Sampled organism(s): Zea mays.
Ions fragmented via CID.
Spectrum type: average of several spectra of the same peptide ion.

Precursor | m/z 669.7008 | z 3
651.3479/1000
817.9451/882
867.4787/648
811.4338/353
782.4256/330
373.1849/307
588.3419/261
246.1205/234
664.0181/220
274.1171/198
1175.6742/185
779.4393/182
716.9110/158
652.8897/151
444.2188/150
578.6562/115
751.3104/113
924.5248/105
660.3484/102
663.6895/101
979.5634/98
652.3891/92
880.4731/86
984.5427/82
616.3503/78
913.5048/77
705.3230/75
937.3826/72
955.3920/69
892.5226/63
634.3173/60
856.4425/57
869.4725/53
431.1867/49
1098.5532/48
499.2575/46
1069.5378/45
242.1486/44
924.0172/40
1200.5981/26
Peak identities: 246.12 = a2 | 274.12 = b2 | 373.18 = b3 | 431.19 = int. VAME | 444.22 = b4 | 578.66 = y15+++ | 588.34 = y10++ | 616.35 = y16+++ | 634.32 = y5-NH3 | 651.35 = y5 | 652.39 = y11++ | 663.69 = precursor-H2O+++ | 664.02 = precursor-NH3+++ | 716.91 = y12++ | 779.44 = y6 | 782.43 = y13++ | 817.95 = y14++ | 867.48 = y15++ | 892.52 = y7 | 924.02 = y16++ | 979.56 = y8 | 1175.67 = y10
Candidate peptides:
- C(cam)LVAMEKPVSLKPEHIR | confident, 99%
Mods: carbamidomethylation on C1; Chemical formula: C88H151N25O24S2; Monoisotopic mass: 2006.0805 Da; Matched intensity: 77%